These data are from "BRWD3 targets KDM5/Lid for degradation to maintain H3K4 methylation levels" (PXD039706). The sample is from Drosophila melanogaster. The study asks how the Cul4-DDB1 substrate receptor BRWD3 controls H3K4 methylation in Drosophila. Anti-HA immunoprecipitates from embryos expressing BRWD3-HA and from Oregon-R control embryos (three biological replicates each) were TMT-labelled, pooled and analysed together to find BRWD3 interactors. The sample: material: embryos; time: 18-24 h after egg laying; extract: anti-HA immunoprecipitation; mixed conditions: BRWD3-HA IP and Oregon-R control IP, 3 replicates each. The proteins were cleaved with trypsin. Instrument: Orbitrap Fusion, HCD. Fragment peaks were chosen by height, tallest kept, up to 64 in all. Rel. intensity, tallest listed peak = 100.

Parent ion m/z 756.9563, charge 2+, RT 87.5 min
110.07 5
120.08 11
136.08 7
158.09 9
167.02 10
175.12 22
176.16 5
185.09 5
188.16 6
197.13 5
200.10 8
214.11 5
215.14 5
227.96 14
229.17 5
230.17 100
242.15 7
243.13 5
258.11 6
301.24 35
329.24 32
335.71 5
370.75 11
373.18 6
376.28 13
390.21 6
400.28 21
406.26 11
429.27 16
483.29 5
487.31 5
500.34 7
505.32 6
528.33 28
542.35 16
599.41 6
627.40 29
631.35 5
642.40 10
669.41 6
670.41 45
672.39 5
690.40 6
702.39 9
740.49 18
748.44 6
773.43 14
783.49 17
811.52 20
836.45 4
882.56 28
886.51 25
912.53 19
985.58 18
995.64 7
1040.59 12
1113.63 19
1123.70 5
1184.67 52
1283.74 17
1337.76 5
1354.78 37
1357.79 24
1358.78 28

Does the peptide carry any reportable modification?
Yes. To be listed: a TMT 6/10/11-plex tag on the N-terminus.

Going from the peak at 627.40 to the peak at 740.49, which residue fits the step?
The distance between the peaks is 113.09, which fits the residue mass of leucine or isoleucine (L/I), 113.08.

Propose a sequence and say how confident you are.
1. [TMT6plex]-VAQVLAALQAGSR: firm

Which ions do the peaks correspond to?
y1 +R: 175.12
y4 +AGS: 390.21
y6 +LQ: 631.35
y7 +A: 702.39
y8 +A: 773.43
y9 +L: 886.51
y10 +V: 985.58
y11 +Q: 1113.63
y12 +A: 1184.67
b1 +[TMT6plex]-V: 329.24
b2 +A: 400.28
b3 +Q: 528.33
b4 +V: 627.40
b5 +L: 740.49
b6 +A: 811.52
b7 +A: 882.56
b8 +L: 995.64
b9 +Q: 1123.70
y1-NH3: 158.09
y4-NH3: 373.18
a1: 301.24
a3: 500.34
a4: 599.41
prec-NH3(2+): 748.44
internal-AQ: 200.10
internal-LQ: 242.15
whole tag: 230.17

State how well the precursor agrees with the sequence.
The error is -0.4 ppm relative to the theoretical m/z of 756.9566.

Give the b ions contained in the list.
b1, b2, b3, b4, b5, b6, b7, b8 and b9.

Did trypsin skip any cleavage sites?
Missed sites: 0.